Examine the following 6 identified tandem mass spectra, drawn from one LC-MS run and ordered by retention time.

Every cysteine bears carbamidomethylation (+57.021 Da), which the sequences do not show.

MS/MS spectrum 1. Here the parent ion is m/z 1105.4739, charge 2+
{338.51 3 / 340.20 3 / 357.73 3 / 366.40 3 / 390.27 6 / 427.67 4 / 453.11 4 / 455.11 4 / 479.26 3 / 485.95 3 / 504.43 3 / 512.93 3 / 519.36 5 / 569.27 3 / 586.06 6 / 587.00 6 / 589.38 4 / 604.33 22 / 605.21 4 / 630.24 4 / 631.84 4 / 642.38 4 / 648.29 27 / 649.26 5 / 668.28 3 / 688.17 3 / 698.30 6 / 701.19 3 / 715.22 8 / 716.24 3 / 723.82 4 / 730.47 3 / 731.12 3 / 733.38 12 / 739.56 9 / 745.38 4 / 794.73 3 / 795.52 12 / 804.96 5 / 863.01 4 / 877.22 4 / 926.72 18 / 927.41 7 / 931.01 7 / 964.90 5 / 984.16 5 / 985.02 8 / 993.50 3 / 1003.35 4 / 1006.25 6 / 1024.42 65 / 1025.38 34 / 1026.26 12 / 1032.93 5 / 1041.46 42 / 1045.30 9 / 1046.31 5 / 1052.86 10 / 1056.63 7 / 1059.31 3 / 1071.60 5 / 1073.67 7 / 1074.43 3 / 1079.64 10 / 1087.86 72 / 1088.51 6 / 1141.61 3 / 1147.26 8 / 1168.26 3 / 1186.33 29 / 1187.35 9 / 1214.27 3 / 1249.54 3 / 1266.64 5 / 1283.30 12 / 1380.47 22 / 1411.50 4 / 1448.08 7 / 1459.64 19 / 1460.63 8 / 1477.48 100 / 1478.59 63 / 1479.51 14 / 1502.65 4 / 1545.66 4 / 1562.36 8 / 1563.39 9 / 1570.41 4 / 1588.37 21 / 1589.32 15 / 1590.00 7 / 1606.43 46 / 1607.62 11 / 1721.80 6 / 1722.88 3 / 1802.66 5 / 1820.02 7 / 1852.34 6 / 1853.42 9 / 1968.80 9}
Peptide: KNDMDEPPSGDFGGDEEKSR [99%]
Modified residues: none
Elemental formula: C89H136N26O38S
Ions assigned:
- 390.27: y3
- 519.36: y4
- 648.29: y5
- 877.22: y8
- 1024.42: y9
- 1283.30: y12
- 642.38: y12²⁺
- 1380.47: y13
- 1477.48: y14
- 739.56: y14²⁺
- 1606.43: y15
- 1721.80: y16
- 926.72: y17²⁺
- 1041.46: y19²⁺
- 604.33: b5
- 733.38: b6
- 927.41: b8
- 1186.33: b11
- 1562.36: b15
- 630.24: y5-H2O
- 1006.25: y9-H2O
- 1459.64: y14-H2O
- 340.20: b3-H2O
- 586.06: b5-H2O
- 715.22: b6-H2O
- 1168.26: b11-H2O
- 1802.66: b17-H2O
- 605.21: b5 M+1
- 649.26: y5 M+1
- 1025.38: y9 M+1
- 1187.35: b11 M+1
- 1460.63: y14-H2O M+1
- 1478.59: y14 M+1
- 1563.39: b15 M+1
- 1607.62: y15 M+1
- 1722.88: y16 M+1

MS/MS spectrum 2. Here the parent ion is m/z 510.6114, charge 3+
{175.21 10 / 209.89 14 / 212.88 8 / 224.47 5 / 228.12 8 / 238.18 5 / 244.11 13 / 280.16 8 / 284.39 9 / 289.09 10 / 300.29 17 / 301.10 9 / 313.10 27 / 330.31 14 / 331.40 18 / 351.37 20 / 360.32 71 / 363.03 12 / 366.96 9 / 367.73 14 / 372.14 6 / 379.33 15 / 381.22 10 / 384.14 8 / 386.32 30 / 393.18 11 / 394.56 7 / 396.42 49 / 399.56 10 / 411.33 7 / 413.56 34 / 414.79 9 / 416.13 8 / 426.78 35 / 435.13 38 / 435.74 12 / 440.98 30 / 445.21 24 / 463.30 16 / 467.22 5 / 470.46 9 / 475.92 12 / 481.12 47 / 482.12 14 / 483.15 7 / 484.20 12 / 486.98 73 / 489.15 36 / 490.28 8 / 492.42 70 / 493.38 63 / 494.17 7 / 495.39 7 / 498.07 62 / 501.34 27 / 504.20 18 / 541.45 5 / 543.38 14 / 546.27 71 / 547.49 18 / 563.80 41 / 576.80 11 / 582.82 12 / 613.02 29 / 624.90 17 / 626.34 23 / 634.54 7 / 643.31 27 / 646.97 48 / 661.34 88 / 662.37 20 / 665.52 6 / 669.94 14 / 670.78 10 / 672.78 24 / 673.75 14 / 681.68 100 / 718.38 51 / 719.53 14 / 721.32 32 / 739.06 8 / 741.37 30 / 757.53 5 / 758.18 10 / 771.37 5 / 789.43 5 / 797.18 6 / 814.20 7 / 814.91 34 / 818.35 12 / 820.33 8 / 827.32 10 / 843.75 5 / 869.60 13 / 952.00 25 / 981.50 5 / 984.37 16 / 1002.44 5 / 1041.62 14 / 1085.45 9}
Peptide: APLKIFAQDGEGQR [99%]
Modified residues: none
Elemental formula: C67H108N20O21
Ions assigned:
- 175.21: y1
- 360.32: y3
- 489.15: y4
- 546.27: y5
- 661.34: y6
- 331.40: y6²⁺
- 789.43: y7
- 504.20: y9²⁺
- 624.90: y11²⁺
- 681.68: y12²⁺
- 486.98: y13³⁺
- 741.37: b7
- 869.60: b8
- 435.13: b8²⁺
- 1041.62: b10
- 643.31: y6-H2O
- 771.37: y7-H2O
- 490.28: y4 M+1
- 662.37: y6 M+1

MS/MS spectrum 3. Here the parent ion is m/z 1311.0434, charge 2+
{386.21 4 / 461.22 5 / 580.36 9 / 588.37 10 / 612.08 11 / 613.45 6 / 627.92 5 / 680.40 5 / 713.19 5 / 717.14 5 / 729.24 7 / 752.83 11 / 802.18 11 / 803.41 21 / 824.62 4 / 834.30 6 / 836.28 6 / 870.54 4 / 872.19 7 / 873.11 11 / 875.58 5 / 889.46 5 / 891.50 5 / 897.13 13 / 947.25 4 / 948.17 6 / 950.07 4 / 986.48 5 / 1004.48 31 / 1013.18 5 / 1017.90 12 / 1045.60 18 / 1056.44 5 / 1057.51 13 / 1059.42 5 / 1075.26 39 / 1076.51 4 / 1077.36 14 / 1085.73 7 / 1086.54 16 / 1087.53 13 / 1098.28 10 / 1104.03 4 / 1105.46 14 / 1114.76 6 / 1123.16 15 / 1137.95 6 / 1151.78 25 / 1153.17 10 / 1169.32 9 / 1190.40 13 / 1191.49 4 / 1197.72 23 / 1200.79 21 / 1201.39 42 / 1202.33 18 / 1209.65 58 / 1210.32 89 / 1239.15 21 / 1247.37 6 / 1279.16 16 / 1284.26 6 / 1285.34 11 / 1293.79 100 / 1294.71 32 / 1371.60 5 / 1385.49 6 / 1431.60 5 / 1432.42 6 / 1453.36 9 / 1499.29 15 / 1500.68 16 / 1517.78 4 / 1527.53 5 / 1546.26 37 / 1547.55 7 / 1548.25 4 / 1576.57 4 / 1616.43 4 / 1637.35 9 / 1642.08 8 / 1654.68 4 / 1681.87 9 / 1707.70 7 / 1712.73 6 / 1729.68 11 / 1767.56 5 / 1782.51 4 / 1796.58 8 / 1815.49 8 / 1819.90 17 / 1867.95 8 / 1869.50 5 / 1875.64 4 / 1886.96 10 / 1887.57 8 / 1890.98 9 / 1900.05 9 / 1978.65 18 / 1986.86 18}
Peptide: NNFTCVACHPTEDCIASGHMDGK [99%]
Modified residues: only the fixed ones
Elemental formula: C105H161N33O38S4
Ions assigned:
- 802.18: y8
- 1075.26: y10
- 1190.40: y11
- 1654.68: y15
- 1201.39: b10
- 1431.60: b12
- 1546.26: b13
- 1017.90: b18²⁺
- 1209.65: b21²⁺
- 713.19: y7-H2O
- 1796.58: y16-H2O
- 950.07: b8-NH3
- 1284.26: b11-H2O
- 1285.34: b11-NH3
- 1076.51: a9
- 1086.54: b19²⁺ or b9-H2O
- 1191.49: y11 M+1
- 1202.33: b10 M+1

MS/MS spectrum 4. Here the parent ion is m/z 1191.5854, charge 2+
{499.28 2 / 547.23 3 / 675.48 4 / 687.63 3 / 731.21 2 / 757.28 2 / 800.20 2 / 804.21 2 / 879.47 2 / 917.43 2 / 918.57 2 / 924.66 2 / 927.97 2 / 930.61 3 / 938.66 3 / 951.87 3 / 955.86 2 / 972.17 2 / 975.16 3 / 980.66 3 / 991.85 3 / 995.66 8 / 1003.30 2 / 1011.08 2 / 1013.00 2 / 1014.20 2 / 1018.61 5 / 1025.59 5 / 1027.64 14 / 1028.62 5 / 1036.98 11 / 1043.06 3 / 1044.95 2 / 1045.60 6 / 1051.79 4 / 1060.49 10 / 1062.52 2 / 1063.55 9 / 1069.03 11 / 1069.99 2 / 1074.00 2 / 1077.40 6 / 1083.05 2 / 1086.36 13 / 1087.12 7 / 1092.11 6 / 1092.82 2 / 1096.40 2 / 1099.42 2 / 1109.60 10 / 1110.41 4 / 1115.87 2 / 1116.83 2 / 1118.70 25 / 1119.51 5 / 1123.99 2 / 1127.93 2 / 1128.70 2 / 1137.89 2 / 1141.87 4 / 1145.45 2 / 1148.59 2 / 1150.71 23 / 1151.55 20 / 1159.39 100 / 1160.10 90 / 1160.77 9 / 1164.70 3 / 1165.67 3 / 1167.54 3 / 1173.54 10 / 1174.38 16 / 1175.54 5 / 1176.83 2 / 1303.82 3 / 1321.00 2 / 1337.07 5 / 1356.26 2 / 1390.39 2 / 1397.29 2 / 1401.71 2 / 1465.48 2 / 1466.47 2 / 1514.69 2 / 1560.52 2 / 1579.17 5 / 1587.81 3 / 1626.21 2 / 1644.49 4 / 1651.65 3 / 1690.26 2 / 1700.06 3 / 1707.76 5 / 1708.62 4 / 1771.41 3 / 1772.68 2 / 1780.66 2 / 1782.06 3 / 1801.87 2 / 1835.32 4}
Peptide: AKESWEM[Oxidation]NSEEKLEQSTIVK [99%]
Modified residues: oxidation on M7
Elemental formula: C101H164N26O38S
Ions assigned:
- 547.23: y5
- 675.48: y6
- 917.43: y8
- 1045.60: y9
- 1174.38: y10
- 1303.82: y11
- 1092.11: y18²⁺
- 1707.76: b14
- 1069.03: b18²⁺
- 1118.70: b19²⁺
- 1109.60: b19-H2O²⁺
- 1027.64: y17²⁺ or y9-H2O
- 1175.54: y10 M+1
- 1708.62: b14 M+1

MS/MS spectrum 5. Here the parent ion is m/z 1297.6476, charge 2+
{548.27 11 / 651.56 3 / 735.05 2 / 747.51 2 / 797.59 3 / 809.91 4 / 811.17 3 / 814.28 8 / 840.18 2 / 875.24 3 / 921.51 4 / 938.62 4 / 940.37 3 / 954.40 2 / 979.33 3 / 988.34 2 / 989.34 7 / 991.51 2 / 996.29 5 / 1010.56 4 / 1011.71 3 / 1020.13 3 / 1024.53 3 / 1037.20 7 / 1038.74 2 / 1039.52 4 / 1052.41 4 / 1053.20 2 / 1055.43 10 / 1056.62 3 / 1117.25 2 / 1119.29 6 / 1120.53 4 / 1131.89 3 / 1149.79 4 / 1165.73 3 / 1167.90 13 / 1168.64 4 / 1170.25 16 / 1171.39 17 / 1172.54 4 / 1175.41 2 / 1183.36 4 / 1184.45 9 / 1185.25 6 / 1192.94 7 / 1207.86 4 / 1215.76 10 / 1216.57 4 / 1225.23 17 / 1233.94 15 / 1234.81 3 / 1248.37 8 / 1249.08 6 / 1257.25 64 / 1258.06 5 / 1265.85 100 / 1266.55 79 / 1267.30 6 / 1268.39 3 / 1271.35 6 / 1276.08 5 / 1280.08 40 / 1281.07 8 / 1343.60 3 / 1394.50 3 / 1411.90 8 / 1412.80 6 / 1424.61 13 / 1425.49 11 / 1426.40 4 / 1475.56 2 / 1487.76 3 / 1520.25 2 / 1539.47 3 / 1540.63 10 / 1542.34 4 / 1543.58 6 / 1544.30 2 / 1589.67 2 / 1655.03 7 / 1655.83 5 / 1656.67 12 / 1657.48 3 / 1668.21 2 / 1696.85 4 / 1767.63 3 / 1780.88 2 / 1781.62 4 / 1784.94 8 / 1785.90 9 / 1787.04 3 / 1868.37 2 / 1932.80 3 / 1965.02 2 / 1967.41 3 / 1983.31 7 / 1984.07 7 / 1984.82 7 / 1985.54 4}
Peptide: LNVTEQEKIDKLMIEM[Oxidation]DGTENK [90%]
Modified residues: oxidation on M16
Elemental formula: C108H184N28O41S2
Ions assigned:
- 548.27: y5
- 1052.41: y9
- 1183.36: y10
- 1424.61: y12
- 1780.88: y15
- 1184.45: y20²⁺
- 814.28: b7
- 1055.43: b9
- 1170.25: b10
- 1411.90: b12
- 1784.94: b15
- 1167.90: b20²⁺
- 1215.76: b21-H2O²⁺
- 1056.62: b9 M+1
- 1412.80: b12 M+1
- 1425.49: y12 M+1
- 1785.90: b15 M+1

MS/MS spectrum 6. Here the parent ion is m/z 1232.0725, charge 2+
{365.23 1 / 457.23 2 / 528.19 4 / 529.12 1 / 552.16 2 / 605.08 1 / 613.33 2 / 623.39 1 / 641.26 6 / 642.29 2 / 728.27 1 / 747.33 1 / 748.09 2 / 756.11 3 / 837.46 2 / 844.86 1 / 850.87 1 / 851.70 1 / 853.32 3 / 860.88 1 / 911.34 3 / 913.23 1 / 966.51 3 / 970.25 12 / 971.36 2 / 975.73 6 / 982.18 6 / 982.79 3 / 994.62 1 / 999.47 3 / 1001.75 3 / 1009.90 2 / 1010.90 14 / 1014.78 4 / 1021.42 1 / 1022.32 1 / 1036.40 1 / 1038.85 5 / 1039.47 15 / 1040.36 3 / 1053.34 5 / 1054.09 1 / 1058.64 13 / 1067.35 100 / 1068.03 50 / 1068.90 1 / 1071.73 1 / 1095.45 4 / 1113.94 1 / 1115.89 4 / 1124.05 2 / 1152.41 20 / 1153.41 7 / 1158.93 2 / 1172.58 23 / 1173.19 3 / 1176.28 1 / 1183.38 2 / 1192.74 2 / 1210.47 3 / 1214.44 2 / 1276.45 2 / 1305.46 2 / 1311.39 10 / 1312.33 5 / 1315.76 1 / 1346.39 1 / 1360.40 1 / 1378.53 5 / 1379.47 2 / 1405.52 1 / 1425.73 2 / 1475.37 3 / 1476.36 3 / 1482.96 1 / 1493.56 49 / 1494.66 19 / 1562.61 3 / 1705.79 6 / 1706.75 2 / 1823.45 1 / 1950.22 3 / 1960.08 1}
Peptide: HRATGEGGASDLPEDPDEDAIPIT [99%]
Modified residues: none
Elemental formula: C102H159N29O42
Ions assigned:
- 970.25: y9
- 1311.39: y12
- 837.46: b9
- 1039.47: b11
- 1152.41: b12
- 1378.53: b14
- 1493.56: b15
- 1705.79: b17
- 853.32: b17²⁺
- 1010.90: b20²⁺
- 1115.89: b22²⁺
- 1172.58: b23²⁺
- 1475.37: b15-H2O
- 1058.64: b21-H2O²⁺
- 1562.61: a16
- 1067.35: b21²⁺ or y10-H2O
- 971.36: y9 M+1
- 1040.36: b11 M+1
- 1153.41: b12 M+1
- 1312.33: y12 M+1
- 1379.47: b14 M+1
- 1476.36: b15-H2O M+1
- 1494.66: b15 M+1
- 1706.75: b17 M+1

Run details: The sample material stems from Homo sapiens. Recorded for this sample: material: cultured cells; health: colorectal cancer; mixed cell lines: SW480 (non-metastatic) and SW620 (metastatic). Digestion enzyme: trypsin. Data acquired on LTQ Orbitrap Velos. Fragment masses are of low resolution, good to about 0.5 m/z.